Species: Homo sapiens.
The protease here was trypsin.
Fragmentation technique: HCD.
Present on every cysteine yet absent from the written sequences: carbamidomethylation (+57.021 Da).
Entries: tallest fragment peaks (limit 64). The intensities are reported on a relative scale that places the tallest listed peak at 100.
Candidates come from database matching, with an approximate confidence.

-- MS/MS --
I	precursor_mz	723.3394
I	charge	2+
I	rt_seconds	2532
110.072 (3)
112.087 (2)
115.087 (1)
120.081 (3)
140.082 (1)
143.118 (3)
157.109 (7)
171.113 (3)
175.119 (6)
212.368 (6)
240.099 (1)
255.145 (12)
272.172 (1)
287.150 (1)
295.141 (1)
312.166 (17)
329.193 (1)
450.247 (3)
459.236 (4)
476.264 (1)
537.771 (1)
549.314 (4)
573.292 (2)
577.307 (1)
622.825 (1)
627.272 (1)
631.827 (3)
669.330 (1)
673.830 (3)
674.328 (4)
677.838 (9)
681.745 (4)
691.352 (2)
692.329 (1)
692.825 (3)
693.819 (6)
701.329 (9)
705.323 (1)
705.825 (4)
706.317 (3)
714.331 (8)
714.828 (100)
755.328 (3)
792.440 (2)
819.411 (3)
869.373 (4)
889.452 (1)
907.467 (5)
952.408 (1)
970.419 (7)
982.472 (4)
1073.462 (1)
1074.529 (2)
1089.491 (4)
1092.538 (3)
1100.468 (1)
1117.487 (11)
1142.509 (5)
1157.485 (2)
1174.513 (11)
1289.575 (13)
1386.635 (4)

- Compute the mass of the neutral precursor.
  Mass (neutral) 1444.664 Da, computed as (m/z − 1.00728) × 2.

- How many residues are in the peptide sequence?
  Peptide length = 11 residues.

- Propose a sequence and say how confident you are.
  RFCYQNTFGPR, 99%

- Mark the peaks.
  R-NH3 immonium 112.09
F immonium 120.08
y1-H2O 157.11
y1 175.12
y2-NH3 255.15
y2 272.17
b2-NH3 287.15
y3-NH3 312.17
y3 329.19
y4-NH3 459.24
y4 476.26
y5 577.31
b4 627.27
y6-NH3 674.33
y6 691.35
p-H2O++ 714.33
p-NH3++ 714.83
b5 755.33
y7 819.41
b6 869.37
b7-H2O 952.41
b7 970.42
y8 982.47
a8 1089.49
b8-NH3 1100.47
b8 1117.49
y9 1142.51
b9-NH3 1157.49
b9 1174.51
y10 1289.58

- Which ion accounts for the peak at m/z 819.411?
  That peak, m/z 819.411, is y7: the last 7 residues (QNTFGPR), charge 1+.

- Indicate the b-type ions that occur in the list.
  b4, b5, b6, b7, b8 and b9.